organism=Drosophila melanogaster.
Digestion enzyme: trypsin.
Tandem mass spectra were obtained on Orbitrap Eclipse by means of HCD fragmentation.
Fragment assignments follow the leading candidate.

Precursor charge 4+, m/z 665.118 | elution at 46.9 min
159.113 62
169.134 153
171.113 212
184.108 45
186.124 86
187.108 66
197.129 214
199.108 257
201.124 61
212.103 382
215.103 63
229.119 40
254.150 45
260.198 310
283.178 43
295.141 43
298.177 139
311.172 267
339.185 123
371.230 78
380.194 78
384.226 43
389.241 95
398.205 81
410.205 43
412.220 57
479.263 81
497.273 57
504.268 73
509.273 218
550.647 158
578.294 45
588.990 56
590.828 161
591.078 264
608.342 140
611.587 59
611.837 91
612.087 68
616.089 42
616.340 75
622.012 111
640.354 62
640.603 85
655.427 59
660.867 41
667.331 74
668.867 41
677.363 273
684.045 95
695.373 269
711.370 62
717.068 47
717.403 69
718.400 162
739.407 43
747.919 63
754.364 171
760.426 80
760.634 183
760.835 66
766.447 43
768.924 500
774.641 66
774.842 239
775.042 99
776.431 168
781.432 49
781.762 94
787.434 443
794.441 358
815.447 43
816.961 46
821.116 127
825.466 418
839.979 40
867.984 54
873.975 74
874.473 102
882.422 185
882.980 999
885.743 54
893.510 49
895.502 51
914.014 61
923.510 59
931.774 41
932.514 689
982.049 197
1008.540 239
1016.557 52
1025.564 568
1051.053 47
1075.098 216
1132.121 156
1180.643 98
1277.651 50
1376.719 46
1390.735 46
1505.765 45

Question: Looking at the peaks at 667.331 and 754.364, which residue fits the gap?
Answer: The gap equals 87.033 and corresponds to serine (S), which has a residue mass of 87.032.

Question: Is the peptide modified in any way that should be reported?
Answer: None.

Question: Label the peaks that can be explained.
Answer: 260.198 y2 +IK; 389.241 y3 +E; 504.268 y4 +D; 667.331 y5 +Y; 754.364 y6 +S; 882.422 y8 +GA; 668.867 y12 2+; 718.400 y13 2+ +V; 768.924 y14 2+ +T; 825.466 y15 2+ +L; 550.647 y15 3+; 882.980 y16 2+ +D; 588.990 y16 3+; 932.514 y17 2+ +V; 622.012 y17 3+; 982.049 y18 2+ +V; 1025.564 y19 2+ +S; 684.045 y19 3+; 1075.098 y20 2+ +V; 717.068 y20 3+; 1132.121 y21 2+ +N; 787.434 y22 3+ +P; 590.828 y22 4+; 821.116 y23 3+ +T; 616.089 y23 4+; 640.354 y24 4+ +P; 197.129 b2 +VP; 298.177 b3 +T; 509.273 b5 +PN; 608.342 b6 +V; 695.373 b7 +S; 794.441 b8 +V; 893.510 b9 +V; 1008.540 b10 +D; 371.230 y3-H2O; 816.961 y15-NH3 2+; 873.975 y16-H2O 2+; 874.473 y16-NH3 2+; 923.510 y17-H2O 2+; 1016.557 y19-H2O 2+; 677.363 b7-H2O; 776.431 b8-H2O; 169.134 a2; 766.447 a8; 660.867 precursor-NH3 4+; 159.113 internal VS-CO; 171.113 internal LG; 184.108 internal PN-CO; 186.124 internal GK; 187.108 internal VS; 199.108 internal PT; 201.124 internal TV; 212.103 internal PN; 215.103 internal VD; 229.119 internal DL; 311.172 internal PNV; 398.205 internal PNVS; 410.205 internal PTPN; 412.220 internal TPNV; 497.273 internal PNVSV; 591.078 y22 4+ iso1; 616.340 y23 4+ iso1; 640.603 y24 4+ iso1; 717.403 y20 3+ iso1

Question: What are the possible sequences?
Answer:
#1 VPTPNVSVVDLTVRLGKGASYDEIK | 85%
#2 PVTPNVSVVDLTVRLGKGASYDEIK | 15%
Two adjacent residues could be the other way round.